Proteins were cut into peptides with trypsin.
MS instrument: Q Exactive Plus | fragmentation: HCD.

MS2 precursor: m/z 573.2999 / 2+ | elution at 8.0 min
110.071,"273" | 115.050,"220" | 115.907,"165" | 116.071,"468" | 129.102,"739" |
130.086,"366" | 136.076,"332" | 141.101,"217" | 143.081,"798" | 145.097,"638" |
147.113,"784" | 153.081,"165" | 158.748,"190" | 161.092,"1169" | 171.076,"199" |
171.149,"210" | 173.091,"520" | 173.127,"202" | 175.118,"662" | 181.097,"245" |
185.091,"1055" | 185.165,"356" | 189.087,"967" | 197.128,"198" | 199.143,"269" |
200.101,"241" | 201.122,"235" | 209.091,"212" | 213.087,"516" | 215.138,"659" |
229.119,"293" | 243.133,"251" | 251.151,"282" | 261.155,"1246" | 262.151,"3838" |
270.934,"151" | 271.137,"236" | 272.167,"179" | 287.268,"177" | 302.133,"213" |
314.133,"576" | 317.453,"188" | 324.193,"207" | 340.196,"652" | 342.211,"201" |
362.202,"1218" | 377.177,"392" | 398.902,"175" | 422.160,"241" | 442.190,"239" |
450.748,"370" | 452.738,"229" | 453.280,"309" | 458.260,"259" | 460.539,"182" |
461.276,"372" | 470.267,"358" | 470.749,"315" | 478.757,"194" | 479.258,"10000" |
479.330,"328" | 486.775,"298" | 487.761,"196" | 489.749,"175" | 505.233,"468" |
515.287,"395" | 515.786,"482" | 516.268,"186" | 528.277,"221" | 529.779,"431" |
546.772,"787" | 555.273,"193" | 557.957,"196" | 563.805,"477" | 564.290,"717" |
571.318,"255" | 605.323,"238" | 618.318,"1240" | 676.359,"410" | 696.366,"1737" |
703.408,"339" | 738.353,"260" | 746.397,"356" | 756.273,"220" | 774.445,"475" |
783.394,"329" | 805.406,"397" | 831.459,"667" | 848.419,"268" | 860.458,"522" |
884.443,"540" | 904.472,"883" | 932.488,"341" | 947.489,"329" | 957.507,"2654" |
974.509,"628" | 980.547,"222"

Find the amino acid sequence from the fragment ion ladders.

Precursor neutral mass is 1144.585 Da (m/z 573.2999, charge state 2+).

y series, C-terminal end first, starting from the mass of water plus a proton (19.018):
y1 175.118: +156.100 = R
y2 262.151: +87.033 = S
y3 377.177: +115.026 = D
y4 505.233: +128.056 = Q
y5 618.318: +113.085 = L/I
y ion 860.458: +242.140 = tentatively E + L/I, or K + N, order unknown
y ion 957.507: +97.049 = P
What remains between the final y ion and the whole peptide (MH+)? 188.09 = tentatively S + T, order unknown

For the b series, read from the N-terminus and start from a proton (1.007):
b2 189.087: +188.080 = tentatively G + M, or S + T, order unknown
b ion 528.277: +339.190 = a stretch of undetermined residues
b ion 884.443: +356.166 = a stretch of undetermined residues
Beyond the last b ion, up to the whole peptide (MH+, less water): 243.14 = tentatively D + K, or R + S, order unknown

What the steps support is [188.080]P[242.140]LQDSR; they leave the rest open. L is written for L/I.

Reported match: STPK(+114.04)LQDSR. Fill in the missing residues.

ST weighs 188.080, for the gap of 188.080.
K(+114.04) weighs 242.138, for the gap of 242.140.
The peptide's calculated mass is 1144.584 Da.

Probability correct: 99%
Assigned peaks:
mz,ion
175.12,y1 +R
262.15,y2 +S
377.18,y3 +D
505.23,y4 +Q
618.32,y5 +L
860.46,y6 +K(+114.04)
957.51,y7 +P
479.26,y7²⁺
529.78,y8²⁺ +T
189.09,b2 +ST
528.28,b4 +PK(+114.04)
884.44,b7 +LQD
470.75,y7-NH3²⁺
171.08,b2-H2O
161.09,a2
564.29,prec-H2O²⁺
340.20,internal PK(+114.04)
453.28,internal PK(+114.04)L
696.37,internal PK(+114.04)LQD
783.39,internal PK(+114.04)LQDS